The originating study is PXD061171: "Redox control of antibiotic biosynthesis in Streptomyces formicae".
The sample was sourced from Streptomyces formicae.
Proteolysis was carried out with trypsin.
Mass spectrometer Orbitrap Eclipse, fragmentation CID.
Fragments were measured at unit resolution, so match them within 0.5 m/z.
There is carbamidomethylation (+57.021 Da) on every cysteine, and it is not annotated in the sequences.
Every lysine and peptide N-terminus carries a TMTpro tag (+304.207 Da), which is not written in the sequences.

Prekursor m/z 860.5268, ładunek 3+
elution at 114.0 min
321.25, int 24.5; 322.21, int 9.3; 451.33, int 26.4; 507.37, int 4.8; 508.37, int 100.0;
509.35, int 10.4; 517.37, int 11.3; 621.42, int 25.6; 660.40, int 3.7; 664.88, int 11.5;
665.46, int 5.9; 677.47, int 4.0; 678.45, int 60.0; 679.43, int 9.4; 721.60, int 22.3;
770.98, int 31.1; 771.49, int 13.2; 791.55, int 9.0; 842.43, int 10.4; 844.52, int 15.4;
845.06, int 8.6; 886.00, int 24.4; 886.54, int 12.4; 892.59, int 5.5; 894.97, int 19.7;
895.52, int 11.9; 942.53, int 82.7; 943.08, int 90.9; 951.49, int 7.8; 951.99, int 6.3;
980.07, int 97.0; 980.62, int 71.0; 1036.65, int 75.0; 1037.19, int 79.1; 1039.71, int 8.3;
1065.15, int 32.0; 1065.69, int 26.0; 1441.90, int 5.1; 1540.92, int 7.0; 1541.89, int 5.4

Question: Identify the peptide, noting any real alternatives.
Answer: IVPLTGSLNEIVFTLGLGK
Certainty: near certain

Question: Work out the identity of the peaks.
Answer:
451.33  y1+ +K
508.37  y2+ +G
621.42  y3+ +L
678.45  y4+ +G
791.55  y5+ +L
892.59  y6+ +T
1039.71  y7+ +F
517.37  b2+ +IV
664.88  b10++
1441.90  b11+ +I
721.60  b11++
1540.92  b12+ +V
770.98  b12++
844.52  b13++ +F
894.97  b14++ +T
951.49  b15++ +L
980.07  b16++ +G
1036.65  b17++ +L
1065.15  b18++ +G
660.40  y4-H2O+
886.00  b14-H2O++
942.53  b15-H2O++
509.35  y2+ isotope
679.43  y4+ isotope
1541.89  b12+ isotope

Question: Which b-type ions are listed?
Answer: b2, b10, b11, b12, b13, b14, b15, b16, b17 and b18.

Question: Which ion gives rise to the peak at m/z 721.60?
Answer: The ion b11++ accounts for m/z 721.60: the first 11 residues (IVPLTGSLNEI), charge 2+.

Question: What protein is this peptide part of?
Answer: Heme ABC transporter, cell surface heme and hemoprotein receptor HmuT (KY5_2270, A0A291Q6W2), residues 77 to 95.